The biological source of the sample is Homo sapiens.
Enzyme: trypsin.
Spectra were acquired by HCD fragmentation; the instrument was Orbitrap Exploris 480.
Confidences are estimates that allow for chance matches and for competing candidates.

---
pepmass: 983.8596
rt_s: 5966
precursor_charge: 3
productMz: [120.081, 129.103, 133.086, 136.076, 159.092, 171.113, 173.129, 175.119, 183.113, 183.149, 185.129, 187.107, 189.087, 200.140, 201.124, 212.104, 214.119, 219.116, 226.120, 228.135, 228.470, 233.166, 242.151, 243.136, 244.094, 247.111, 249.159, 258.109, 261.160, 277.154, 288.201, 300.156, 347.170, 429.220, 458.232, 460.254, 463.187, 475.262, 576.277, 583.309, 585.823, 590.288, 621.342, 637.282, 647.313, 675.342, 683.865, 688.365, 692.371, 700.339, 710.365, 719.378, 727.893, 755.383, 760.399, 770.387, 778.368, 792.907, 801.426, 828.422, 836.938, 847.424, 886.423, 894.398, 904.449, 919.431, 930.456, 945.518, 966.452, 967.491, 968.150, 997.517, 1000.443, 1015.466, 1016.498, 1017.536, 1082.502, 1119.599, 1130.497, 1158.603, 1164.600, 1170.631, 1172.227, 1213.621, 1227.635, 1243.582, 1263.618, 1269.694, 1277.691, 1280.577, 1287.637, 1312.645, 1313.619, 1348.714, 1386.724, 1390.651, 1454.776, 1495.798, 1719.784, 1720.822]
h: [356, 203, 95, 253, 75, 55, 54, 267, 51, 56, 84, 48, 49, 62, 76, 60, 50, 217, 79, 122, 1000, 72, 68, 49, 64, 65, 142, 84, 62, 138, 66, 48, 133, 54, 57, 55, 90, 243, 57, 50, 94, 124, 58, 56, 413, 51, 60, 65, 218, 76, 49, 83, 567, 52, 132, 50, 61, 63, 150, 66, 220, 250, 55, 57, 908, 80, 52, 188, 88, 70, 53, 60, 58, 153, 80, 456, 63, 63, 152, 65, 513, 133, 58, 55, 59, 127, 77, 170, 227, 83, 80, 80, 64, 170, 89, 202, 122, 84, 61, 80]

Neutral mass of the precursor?
2948.557 Da, obtained as 3 × (m/z − 1.00728).

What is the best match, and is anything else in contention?
1) FAQILTRDPQVNAFAIFIGSLGDQATR [very strong, 99%]

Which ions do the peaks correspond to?
  904.449 y9
  727.893 b13²⁺
  1164.600 y11
  1017.536 y10
  647.313 y6
  120.081 imm. F
  175.119 y1
  847.424 y8
  475.262 y4
  1277.691 y12
  836.938 b15²⁺
  692.371 b12²⁺
  219.116 b2
  945.518 b8
  1269.694 b11
  1348.714 y13
  801.426 b14²⁺
  1170.631 b10
  347.170 b3
  760.399 y7
  590.288 y5
  1454.776 b13
  228.135 internal QV
  585.823 b10²⁺
  1495.798 y14
  185.129 internal AI
  719.378 b13-NH3²⁺
  226.120 internal PQ
  201.124 internal SL
  233.166 internal IF-CO
  242.151 internal QI
  828.422 b15-NH3²⁺
  244.094 internal DQ
  792.907 b14-NH3²⁺
  261.160 internal IF
  200.140 internal QV-CO
  683.865 b12-NH3²⁺
  458.232 y4-NH3
  886.423 y9-H2O
  171.113 internal IG
  460.254 b4
  173.129 internal SL-CO
  183.113 internal SL-H2O
  214.119 internal VN

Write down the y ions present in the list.
y1, y4, y5, y6, y7, y8, y9, y10, y11, y12, y13 and y14.

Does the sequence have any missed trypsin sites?
1 missed: after R7.

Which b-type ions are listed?
b2, b3, b4, b8, b10, b11, b12, b13, b14 and b15.

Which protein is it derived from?
von Willebrand factor A domain-containing protein 8 (VWA8, A3KMH1), residues 1844 to 1870.